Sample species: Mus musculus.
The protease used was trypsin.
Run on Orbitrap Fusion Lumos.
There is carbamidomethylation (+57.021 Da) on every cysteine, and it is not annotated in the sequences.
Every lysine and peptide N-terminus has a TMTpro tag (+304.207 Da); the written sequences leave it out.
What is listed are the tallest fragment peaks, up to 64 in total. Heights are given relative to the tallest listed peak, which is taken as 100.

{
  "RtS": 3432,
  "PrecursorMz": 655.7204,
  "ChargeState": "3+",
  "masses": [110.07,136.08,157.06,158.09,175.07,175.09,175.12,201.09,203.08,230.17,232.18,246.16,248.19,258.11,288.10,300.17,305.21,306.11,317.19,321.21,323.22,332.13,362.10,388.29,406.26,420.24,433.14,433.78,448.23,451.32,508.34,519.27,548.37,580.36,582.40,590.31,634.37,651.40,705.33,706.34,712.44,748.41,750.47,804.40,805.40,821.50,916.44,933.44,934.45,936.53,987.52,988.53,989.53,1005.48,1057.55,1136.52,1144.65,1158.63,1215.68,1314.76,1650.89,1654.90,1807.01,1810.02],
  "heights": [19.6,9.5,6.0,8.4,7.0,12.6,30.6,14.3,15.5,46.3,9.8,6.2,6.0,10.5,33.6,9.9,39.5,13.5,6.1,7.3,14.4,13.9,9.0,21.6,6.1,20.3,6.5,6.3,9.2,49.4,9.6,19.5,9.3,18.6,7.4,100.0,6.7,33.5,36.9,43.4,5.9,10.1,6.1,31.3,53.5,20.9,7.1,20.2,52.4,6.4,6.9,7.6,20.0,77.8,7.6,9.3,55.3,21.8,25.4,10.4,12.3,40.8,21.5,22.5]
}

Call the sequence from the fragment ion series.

The neutral mass is 1964.139 Da for the 3+ precursor at m/z 655.7204.

y series, reading in from the C-terminus, initial value water plus a proton (19.018):
y1 451.32: +432.30 = K(+304.21)
y2 580.36: +129.04 = E
y3 651.40: +71.04 = A
y4 750.47: +99.07 = V
y5 821.50: +71.03 = A
y6 936.53: +115.03 = D
Remaining mass between the last y ion and MH+: 1028.62 = unidentified residues

Starting from a proton (1.007), the b series reads from the N-terminus:
b ion 1144.65: +1143.64 = unidentified residues
b ion 1215.68: +71.03 = A
b ion 1314.76: +99.08 = V
From the final b ion to the whole peptide (MH+ minus water): 632.38 = unidentified residues

The steps fix [1028.62 Da]DAVAEK, where a mass stands for residues that they leave open.

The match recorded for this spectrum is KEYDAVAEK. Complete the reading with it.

Gap 1028.62 -> (+304.21)-K(+304.21)EY (1028.615)
Calculated mass 1964.140 Da; observed 1964.139 Da.

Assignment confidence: secure, 99%
Matched peaks:
mz,ion
451.32,y1
580.36,y2
651.40,y3
750.47,y4
821.50,y5
936.53,y6
433.78,b2 2+
1144.65,b4
1215.68,b5
1314.76,b6
634.37,y3-NH3
136.08,imm. Y
305.21,whole tag